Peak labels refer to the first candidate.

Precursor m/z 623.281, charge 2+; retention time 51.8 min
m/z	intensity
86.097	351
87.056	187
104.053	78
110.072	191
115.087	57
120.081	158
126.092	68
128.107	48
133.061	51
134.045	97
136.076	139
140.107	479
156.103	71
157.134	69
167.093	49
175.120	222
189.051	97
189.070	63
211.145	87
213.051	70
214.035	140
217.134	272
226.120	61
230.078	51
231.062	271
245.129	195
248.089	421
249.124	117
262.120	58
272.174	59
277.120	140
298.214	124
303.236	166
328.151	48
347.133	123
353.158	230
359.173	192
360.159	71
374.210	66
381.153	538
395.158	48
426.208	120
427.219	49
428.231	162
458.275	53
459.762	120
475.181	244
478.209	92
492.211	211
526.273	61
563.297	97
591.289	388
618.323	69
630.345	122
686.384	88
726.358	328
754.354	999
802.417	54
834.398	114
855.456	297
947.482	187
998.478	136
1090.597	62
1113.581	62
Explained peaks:
y1 +D	134.045
y2 +N	248.089
y3 +F	395.158
y4 +P	492.211
b4	381.153
b5 +P	478.209
b6 +L	591.289
b7 +Y	754.354
b8²⁺ +P	426.208
b9 +F	998.478
y2-H2O	230.078
y2-NH3	231.062
y4-NH3	475.181
a4	353.158
a6	563.297
a7	726.358
PL internal	211.145
PF-CO internal	217.134
PF internal	245.129
FN internal	262.120
PFN internal	359.173
PLY internal	374.210
Imm-L/I	86.097
Imm-N	87.056
Imm-H	110.072
Imm-F	120.081
Imm-Y	136.076
Sequence: DAGHPLYPFND
Assignment confidence: very strong, 99%
Chemical formula: C57H76N14O18; Matched intensity: 61%; Cleavages seen: 7 of 10; From protein: Aldo-keto reductase family 1 member A1 (AKR1A1, P14550); Organism: Homo sapiens; Termini: one end was not made by the enzyme; Residues the ladder does not order: D1-H4

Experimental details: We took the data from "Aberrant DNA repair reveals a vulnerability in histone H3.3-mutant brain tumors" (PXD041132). Derived from Homo sapiens. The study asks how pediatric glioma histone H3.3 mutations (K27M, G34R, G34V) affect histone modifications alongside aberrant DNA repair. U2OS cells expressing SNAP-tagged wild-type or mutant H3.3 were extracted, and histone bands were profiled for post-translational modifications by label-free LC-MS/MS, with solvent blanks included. The digest was prepared with trypsin. Acquired on Q Exactive HF with HCD.